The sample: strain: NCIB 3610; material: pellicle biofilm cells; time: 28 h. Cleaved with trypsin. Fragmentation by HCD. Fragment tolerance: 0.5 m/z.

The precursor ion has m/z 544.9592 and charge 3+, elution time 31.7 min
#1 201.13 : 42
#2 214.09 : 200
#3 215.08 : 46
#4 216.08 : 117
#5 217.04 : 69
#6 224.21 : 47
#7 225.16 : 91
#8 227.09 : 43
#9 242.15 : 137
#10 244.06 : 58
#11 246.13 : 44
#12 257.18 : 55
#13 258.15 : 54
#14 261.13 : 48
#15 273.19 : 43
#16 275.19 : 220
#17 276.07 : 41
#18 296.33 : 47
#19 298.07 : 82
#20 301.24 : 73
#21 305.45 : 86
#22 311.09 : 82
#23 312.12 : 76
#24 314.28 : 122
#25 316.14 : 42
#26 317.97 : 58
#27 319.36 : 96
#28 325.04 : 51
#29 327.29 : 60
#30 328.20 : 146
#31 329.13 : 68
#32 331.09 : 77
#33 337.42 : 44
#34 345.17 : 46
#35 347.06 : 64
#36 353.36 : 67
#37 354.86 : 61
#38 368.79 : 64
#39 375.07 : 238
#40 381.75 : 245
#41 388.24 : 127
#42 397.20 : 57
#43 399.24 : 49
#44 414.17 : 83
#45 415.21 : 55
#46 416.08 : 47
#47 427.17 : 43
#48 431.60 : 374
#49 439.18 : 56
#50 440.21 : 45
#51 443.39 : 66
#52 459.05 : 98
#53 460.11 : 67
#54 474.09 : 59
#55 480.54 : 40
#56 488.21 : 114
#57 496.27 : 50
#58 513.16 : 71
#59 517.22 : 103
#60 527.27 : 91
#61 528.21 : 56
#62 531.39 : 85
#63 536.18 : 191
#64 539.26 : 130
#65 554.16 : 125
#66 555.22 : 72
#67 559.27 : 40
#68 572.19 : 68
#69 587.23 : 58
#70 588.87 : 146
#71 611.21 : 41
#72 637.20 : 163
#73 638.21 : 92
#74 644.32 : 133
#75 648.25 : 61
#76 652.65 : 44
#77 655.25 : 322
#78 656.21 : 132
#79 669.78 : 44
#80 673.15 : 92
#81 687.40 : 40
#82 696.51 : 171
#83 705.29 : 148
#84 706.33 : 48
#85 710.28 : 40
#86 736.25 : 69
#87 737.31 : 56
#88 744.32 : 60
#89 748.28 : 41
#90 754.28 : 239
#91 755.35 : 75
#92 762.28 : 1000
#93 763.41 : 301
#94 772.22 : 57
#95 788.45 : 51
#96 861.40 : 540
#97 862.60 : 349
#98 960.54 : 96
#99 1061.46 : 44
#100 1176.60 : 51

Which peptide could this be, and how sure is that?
{"QLSQDTVVGGMEIKK": 0.99}

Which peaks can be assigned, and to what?
214.09 → a2+
225.16 → b2-NH3+
242.15 → b2+
257.18 → y2-H2O+
275.19 → y2+
311.09 → b3-H2O+
381.75 → y7++
388.24 → y3+
431.60 → y8++
439.18 → b4-H2O+
517.22 → y4+
531.39 → y10++
539.26 → p-H2O+++
554.16 → b5-H2O+
572.19 → b5+
588.87 → y11++
644.32 → y12-NH3++ or y12-H2O++
648.25 → y5+
655.25 → b6-H2O+
673.15 → b6+
696.51 → y13++
705.29 → y6+
706.33 → y6+ M+1
754.28 → b7-H2O+
762.28 → y7+
763.41 → y7+ M+1
861.40 → y8+
862.60 → y8+ M+1
960.54 → y9+
1061.46 → y10+
1176.60 → y11+

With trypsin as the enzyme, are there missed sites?
Yes, 1: after K14.

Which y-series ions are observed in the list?
y2, y3, y4, y5, y6, y7, y8, y9, y10, y11 and y13.

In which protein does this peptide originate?
Pulcherriminic acid synthase (cypX, O34926), residues 286 to 300.